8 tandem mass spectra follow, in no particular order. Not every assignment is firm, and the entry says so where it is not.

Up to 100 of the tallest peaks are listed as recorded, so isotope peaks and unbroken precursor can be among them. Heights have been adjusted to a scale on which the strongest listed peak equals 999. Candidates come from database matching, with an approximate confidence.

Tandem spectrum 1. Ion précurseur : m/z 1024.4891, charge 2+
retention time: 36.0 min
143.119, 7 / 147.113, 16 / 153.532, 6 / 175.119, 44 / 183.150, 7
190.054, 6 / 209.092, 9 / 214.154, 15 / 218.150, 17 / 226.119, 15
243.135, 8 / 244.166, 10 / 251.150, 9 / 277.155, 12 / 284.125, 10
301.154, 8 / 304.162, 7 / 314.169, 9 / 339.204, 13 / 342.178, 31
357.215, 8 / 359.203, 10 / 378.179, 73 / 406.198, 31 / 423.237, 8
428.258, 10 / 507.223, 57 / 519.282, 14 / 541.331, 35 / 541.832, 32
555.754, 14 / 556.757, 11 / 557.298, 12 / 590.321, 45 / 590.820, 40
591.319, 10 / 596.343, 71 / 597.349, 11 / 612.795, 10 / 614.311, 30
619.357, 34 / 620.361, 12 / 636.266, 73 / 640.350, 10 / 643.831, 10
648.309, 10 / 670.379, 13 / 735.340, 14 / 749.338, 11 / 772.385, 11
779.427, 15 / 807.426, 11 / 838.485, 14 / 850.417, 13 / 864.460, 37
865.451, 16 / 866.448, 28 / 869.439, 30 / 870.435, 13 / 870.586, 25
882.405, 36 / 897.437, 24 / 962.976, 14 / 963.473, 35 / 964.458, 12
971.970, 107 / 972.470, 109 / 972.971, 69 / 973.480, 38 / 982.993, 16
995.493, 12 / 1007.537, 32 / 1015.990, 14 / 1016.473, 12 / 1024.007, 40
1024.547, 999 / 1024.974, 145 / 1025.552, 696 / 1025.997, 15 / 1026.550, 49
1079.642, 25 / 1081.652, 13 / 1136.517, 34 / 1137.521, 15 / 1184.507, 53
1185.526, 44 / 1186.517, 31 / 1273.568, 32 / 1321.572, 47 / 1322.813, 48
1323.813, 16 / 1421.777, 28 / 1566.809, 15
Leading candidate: unidentified
Measured neutral mass: 2046.964 Da

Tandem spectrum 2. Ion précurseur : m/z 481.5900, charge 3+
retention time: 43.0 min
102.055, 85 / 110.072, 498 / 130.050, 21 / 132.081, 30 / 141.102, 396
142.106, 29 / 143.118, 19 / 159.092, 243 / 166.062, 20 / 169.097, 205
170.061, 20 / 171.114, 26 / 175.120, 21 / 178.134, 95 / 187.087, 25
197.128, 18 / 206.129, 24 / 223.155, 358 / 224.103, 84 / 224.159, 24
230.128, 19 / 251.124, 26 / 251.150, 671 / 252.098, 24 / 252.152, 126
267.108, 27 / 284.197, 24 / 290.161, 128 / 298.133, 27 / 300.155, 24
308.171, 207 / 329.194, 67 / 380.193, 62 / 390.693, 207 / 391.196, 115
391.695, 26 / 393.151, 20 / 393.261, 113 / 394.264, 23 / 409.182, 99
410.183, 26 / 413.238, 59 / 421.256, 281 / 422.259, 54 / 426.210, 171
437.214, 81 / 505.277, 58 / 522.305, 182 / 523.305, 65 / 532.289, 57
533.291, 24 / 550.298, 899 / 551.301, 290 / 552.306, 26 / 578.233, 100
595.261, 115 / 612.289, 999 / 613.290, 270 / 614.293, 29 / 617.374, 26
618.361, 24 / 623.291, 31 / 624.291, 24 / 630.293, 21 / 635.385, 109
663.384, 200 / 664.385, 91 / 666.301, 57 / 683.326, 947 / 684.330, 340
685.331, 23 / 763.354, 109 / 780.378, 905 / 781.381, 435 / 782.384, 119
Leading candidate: HLGLEIPAWD[-18.0106]GPR
Match confidence: probable
Modifications: dehydration on D10
Explained intensity: 93%
Backbone bonds with an ion: 10 of 12
Measured neutral mass: 1441.748 Da
Order not shown by the fragments: H1-L2, G11-P12
Matched peaks:
102.055,imm(E)
110.072,imm(H)
141.102,internal PA-CO
142.106,internal PA-CO M+1
143.118,internal LG-CO
159.092,imm(W)
169.097,internal PA
171.114,internal LG
175.120,y(1)
223.155,a(2)
224.159,a(2) M+1
251.150,b(2)
252.098,internal D[-18.0106]GP
252.152,b(2) M+1
284.197,internal LGL
290.161,b(3)-H2O
298.133,y(5)-NH3^2
300.155,internal GLE
308.171,b(3)
329.194,y(3)
390.693,y(7)^2
391.196,y(7)^2 M+1
391.695,y(7)^2 M+2
393.261,a(4)
394.264,a(4) M+1
409.182,y(4)-NH3
410.183,y(4)-NH3 M+1
413.238,internal LGLE
421.256,b(4)
422.259,b(4) M+1
426.210,y(4)
522.305,a(5)
523.305,a(5) M+1
532.289,b(5)-H2O
533.291,b(5)-H2O M+1
550.298,b(5)
551.301,b(5) M+1
552.306,b(5) M+2
595.261,y(5)-NH3
612.289,y(5)
613.290,y(5) M+1
614.293,y(5) M+2
635.385,a(6)
663.384,b(6)
664.385,b(6) M+1
666.301,y(6)-NH3
683.326,y(6)
684.330,y(6) M+1
685.331,y(6) M+2
763.354,y(7)-NH3
780.378,y(7)
781.381,y(7) M+1
782.384,y(7) M+2

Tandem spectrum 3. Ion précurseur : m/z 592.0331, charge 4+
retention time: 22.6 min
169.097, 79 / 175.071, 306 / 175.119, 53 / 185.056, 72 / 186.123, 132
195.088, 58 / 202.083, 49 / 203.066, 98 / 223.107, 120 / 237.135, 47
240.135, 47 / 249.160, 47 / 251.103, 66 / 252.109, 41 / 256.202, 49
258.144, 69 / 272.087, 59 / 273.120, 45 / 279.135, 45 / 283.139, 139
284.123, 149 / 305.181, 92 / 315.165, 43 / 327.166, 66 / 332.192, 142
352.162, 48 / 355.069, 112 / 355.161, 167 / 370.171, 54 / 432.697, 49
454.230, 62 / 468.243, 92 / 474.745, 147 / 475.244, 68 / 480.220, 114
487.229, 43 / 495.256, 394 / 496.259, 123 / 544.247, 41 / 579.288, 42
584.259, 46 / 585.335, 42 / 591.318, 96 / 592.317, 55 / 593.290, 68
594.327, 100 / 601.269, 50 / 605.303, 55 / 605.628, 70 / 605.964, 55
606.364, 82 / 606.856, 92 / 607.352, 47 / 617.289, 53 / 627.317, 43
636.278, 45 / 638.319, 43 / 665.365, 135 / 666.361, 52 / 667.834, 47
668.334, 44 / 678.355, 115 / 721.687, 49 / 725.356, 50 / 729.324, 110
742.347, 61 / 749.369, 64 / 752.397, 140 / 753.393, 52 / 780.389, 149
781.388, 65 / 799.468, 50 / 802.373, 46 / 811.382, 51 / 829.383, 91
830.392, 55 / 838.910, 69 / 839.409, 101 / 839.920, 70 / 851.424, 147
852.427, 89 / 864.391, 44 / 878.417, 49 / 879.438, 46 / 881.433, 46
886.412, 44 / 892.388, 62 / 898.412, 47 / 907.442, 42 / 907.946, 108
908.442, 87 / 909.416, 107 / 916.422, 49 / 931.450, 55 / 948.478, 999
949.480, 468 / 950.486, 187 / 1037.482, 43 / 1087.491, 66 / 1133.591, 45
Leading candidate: N[+0.9840]SSYVHGGLDSNGKPADAVYGQK
Match confidence: probable
Modifications: deamidation on N1
Explained intensity: 62%
Backbone bonds with an ion: 14 of 22
Measured neutral mass: 2364.103 Da
Order not shown by the fragments: N1-S2, S3-Y4, G7-L9, S11-N12, G13-K14, G21-K23
Matched peaks:
169.097,internal PA
175.071,a(2)
185.056,b(2)-H2O
186.123,internal GK
195.088,internal HG
202.083,internal SN
203.066,b(2)
223.107,internal SY-CO
237.135,internal VH
251.103,internal SY
252.109,internal HGG
258.144,y(2)-NH3
272.087,b(3)-H2O
284.123,internal PAD
315.165,y(3)-NH3
332.192,y(3)
355.161,internal PADA
454.230,internal PADAV
474.745,y(9)^2
475.244,y(9)^2 M+1
487.229,internal SYVH
495.256,y(4)
496.259,y(4) M+1
594.327,y(5)
605.303,y(18)^3
617.289,internal PADAVY
636.278,b(13)-H2O^2
638.319,y(19)^3
665.365,y(6)
667.834,y(13)^2
668.334,y(13)^2 M+1
721.687,y(21)^3
725.356,y(14)^2
780.389,y(7)
781.388,y(7) M+1
838.910,y(17)^2
839.409,y(17)^2 M+1
851.424,y(8)
852.427,y(8) M+1
886.412,b(18)^2
898.412,b(9)-H2O
907.442,y(18)^2
916.422,b(9)
931.450,y(9)-NH3
948.478,y(9)
949.480,y(9) M+1
950.486,y(9) M+2
1133.591,y(11)

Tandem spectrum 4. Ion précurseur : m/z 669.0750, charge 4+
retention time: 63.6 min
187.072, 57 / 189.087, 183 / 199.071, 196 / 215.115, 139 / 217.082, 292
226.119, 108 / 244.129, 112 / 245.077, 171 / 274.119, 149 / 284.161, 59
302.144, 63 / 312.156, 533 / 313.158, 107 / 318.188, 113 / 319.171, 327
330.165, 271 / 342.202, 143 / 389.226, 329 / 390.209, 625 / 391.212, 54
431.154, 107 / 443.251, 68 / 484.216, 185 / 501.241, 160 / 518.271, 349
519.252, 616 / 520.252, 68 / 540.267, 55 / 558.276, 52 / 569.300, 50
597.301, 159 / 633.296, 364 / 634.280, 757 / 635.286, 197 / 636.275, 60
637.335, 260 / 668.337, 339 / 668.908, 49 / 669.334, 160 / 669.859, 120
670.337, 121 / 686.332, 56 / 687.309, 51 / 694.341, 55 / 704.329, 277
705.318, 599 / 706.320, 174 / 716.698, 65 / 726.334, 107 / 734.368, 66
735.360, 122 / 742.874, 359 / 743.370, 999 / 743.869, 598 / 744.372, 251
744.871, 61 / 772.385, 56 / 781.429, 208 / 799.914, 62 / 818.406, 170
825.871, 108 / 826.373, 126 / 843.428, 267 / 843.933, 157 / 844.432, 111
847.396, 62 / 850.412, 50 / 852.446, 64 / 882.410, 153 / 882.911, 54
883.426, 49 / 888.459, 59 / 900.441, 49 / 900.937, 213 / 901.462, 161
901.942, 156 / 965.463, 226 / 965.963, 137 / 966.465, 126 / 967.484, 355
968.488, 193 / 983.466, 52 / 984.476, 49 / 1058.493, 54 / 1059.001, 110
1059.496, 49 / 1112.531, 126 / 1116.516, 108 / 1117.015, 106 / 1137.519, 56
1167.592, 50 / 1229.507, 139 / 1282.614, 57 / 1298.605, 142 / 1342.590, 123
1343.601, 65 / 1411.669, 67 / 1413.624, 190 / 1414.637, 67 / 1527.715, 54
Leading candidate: unassigned
Measured neutral mass: 2672.271 Da

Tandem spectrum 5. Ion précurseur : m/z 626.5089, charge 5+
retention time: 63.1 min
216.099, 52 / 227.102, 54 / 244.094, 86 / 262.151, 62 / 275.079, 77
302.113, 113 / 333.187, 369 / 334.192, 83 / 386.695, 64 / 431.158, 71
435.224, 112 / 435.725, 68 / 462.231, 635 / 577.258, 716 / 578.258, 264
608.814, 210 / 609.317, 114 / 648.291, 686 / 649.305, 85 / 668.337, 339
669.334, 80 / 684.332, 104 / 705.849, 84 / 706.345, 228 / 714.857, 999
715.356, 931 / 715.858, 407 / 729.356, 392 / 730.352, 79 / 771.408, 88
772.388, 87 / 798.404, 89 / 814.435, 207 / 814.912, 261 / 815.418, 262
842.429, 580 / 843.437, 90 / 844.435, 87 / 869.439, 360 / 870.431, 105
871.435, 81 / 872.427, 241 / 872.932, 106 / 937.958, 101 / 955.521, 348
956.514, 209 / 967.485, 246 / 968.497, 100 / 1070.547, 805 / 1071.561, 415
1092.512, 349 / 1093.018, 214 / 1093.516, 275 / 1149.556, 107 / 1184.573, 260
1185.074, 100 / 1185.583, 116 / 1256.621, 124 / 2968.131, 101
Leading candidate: [+57.0215]-GELRDTILDWEDSLPDRDLALADEASR
Match confidence: possible
Next best: GE[+57.0215]LRDTILDWEDSLPDRDLALADEASR [unlikely]
Too few site-determining ions to place the modification firmly.
Measured neutral mass: 3127.508 Da
Matched peaks, assuming the first:
216.099,a(2)
244.094,b(2)
262.151,y(2)
302.113,internal DW
333.187,y(3)
334.192,y(3) M+1
431.158,internal DWE
462.231,y(4)
577.258,y(5)
578.258,y(5) M+1
608.814,y(11)^2
609.317,y(11)^2 M+1
648.291,y(6)
668.337,internal PDRDLA
684.332,b(11)-H2O^2
705.849,y(13)-H2O^2
706.345,y(13)-NH3^2
714.857,y(13)^2
715.356,y(13)^2 M+1
715.858,y(13)^2 M+2
729.356,b(6)
730.352,b(6) M+1
771.408,y(14)^2
814.435,a(7)
814.912,y(15)^2
815.418,y(15)^2 M+1
842.429,b(7)
843.437,b(7) M+1
844.435,b(7) M+2
872.427,y(16)^2
872.932,y(16)^2 M+1
955.521,b(8)
1070.547,b(9)
1092.512,b(18)^2
1093.018,b(18)^2 M+1
1093.516,b(18)^2 M+2
1184.573,b(20)^2
1185.074,b(20)^2 M+1
1185.583,b(20)^2 M+2
1256.621,b(10)

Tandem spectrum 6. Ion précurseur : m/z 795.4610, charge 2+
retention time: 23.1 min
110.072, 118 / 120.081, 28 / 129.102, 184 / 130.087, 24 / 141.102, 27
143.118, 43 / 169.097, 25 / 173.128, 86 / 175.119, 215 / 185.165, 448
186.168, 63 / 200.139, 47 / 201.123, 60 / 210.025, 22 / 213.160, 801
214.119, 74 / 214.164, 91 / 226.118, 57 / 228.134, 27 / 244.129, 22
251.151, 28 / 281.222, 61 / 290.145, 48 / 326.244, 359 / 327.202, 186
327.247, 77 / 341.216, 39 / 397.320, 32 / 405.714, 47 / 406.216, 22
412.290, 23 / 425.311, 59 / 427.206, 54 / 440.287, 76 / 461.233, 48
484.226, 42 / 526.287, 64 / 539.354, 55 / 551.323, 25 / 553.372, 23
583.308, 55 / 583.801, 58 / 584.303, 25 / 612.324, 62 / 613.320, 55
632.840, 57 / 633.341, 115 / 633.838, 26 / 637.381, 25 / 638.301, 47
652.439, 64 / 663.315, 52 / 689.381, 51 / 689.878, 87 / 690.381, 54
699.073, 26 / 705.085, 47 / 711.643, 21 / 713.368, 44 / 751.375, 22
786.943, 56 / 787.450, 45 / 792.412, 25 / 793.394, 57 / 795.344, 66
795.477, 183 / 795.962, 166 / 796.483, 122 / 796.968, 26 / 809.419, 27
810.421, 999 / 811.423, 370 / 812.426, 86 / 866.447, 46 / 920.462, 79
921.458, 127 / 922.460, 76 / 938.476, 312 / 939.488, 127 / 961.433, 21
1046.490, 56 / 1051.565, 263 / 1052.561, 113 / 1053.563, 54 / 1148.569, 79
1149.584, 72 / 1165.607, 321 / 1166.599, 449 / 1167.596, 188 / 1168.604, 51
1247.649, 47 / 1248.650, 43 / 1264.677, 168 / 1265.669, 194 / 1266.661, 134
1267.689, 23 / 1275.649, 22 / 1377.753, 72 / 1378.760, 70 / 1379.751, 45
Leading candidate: LVIVNLQPTKH[+57.0215]DR
Match confidence: possible
Next best: LVIVNLQPTK[+57.0215]HDR [unlikely]
Too few site-determining ions to place the modification firmly.
Measured neutral mass: 1588.907 Da
Matched peaks, assuming the first:
110.072,imm(H)
175.119,y(1)
185.165,a(2)
186.168,a(2) M+1
200.139,internal NL-CO
213.160,b(2)
214.119,internal VN
214.164,b(2) M+1
226.118,internal QP
228.134,internal NL
290.145,y(2)
326.244,b(3)
327.202,internal IVN
327.247,b(3) M+1
397.320,a(4)
405.714,y(6)^2
406.216,y(6)^2 M+1
425.311,b(4)
440.287,internal IVNL
461.233,y(7)-NH3^2
484.226,y(3)
526.287,y(8)^2
539.354,b(5)
583.308,y(9)^2
612.324,y(4)
632.840,y(10)^2
652.439,b(6)
689.381,y(11)^2
713.368,y(5)
786.943,precursor-NH3^2
787.450,precursor-NH3^2 M+1
792.412,y(6)-H2O
793.394,y(6)-NH3
810.421,y(6)
811.423,y(6) M+1
812.426,y(6) M+2
920.462,y(7)-H2O
921.458,y(7)-NH3
922.460,y(7)-NH3 M+1
938.476,y(7)
939.488,y(7) M+1
1051.565,y(8)
1052.561,y(8) M+1
1053.563,y(8) M+2
1165.607,y(9)
1247.649,y(10)-NH3
1248.650,y(10)-NH3 M+1
1264.677,y(10)
1377.753,y(11)
1378.760,y(11) M+1

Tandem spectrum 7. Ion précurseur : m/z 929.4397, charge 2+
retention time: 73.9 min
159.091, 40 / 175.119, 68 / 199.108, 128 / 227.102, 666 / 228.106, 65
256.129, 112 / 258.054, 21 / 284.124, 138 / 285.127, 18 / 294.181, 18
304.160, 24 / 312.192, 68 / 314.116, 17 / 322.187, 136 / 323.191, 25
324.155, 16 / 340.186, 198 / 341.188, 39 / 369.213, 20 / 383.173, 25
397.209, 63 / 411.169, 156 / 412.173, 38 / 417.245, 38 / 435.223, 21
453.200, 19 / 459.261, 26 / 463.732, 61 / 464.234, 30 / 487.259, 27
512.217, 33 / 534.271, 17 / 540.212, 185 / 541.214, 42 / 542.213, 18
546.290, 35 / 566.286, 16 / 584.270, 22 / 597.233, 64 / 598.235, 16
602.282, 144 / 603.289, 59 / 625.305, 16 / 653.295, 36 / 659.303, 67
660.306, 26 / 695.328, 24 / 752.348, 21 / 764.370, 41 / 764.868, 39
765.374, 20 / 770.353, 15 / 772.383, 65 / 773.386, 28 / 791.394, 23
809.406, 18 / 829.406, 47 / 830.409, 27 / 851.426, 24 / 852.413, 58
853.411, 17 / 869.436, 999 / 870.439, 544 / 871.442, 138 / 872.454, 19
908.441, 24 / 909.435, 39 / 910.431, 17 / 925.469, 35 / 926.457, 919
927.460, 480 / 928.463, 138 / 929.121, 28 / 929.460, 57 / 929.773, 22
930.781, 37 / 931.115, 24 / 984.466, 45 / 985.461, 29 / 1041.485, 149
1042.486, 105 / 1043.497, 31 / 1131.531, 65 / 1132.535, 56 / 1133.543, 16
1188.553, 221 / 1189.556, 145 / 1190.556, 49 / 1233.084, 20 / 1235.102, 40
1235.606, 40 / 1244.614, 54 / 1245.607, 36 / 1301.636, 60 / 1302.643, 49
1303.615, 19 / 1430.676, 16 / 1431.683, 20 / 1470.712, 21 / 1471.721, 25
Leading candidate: C[+57.0215]GLPEIFDPPE[+57.0215]ELER
Match confidence: possible
Next best: C[+57.0215]GLPEIFD[+57.0215]PPEELER [unlikely]; C[+57.0215]GLPEIFDPPEE[+57.0215]LER [unlikely]
Too few site-determining ions to place the modification firmly.
Measured neutral mass: 1856.865 Da
Matched peaks, assuming the first:
175.119,y(1)
304.160,y(2)
340.186,internal LPE
341.188,internal LPE M+1
397.209,internal GLPE
417.245,y(3)
463.732,y(7)^2
464.234,y(7)^2 M+1
546.290,y(4)
602.282,internal PEIFD
603.289,internal PEIFD M+1
752.348,internal PPE[+57.0215]ELE
764.370,y(12)^2
764.868,y(12)^2 M+1
765.374,y(12)^2 M+2
829.406,y(6)
830.409,y(6) M+1
908.441,y(7)-H2O
909.435,y(7)-NH3
910.431,y(7)-NH3 M+1
926.457,y(7)
927.460,y(7) M+1
928.463,y(7) M+2
929.460,y(7) M+3
1041.485,y(8)
1042.486,y(8) M+1
1043.497,y(8) M+2
1188.553,y(9)
1189.556,y(9) M+1
1190.556,y(9) M+2
1301.636,y(10)
1302.643,y(10) M+1
1430.676,y(11)
1431.683,y(11) M+1

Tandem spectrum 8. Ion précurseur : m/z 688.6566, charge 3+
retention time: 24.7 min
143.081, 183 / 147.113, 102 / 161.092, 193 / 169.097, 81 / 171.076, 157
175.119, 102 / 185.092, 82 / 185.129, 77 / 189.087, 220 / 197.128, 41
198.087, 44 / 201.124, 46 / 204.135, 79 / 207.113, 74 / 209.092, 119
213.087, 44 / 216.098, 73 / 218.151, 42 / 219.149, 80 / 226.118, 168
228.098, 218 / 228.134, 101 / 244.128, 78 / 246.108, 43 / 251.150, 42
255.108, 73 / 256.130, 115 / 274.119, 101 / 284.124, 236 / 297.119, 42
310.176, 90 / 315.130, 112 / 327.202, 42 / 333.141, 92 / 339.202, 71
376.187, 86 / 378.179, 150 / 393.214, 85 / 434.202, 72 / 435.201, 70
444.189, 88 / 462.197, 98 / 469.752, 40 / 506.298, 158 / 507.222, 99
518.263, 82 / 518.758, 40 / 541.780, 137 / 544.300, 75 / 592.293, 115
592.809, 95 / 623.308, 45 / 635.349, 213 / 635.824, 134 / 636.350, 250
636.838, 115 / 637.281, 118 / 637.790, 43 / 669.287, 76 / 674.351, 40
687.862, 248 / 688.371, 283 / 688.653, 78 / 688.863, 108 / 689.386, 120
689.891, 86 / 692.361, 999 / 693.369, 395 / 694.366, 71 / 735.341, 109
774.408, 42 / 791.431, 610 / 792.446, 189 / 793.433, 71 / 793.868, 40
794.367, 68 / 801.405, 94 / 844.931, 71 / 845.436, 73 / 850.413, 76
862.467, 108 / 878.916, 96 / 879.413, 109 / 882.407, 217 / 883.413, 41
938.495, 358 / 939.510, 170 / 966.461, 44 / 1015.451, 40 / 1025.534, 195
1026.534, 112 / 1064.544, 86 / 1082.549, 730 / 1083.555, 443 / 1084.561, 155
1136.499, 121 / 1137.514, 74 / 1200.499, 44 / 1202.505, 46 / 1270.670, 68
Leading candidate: none found
Measured neutral mass: 2062.948 Da

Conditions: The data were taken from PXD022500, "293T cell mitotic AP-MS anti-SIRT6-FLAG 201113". Species: Homo sapiens. Paclitaxel-arrested 293T cells lysed, anti-FLAG immunoprecipitation, SDS-PAGE, in-gel tryptic digestion; nano-LC C18 120 min gradient, Q Exactive HF-X DDA, ion trap CID MS/MS; Sequest HT/Proteome Discoverer and SAINT scoring. The sample: strain: HEK293T; material: cells; treatment: paclitaxel (mitotic arrest); time: mitosis; medium: DMEM with 10% fetal bovine serum; extract: anti-FLAG immunoprecipitation, in-gel digest. The protein sample was treated with trypsin for digestion. Fragmentation type: HCD.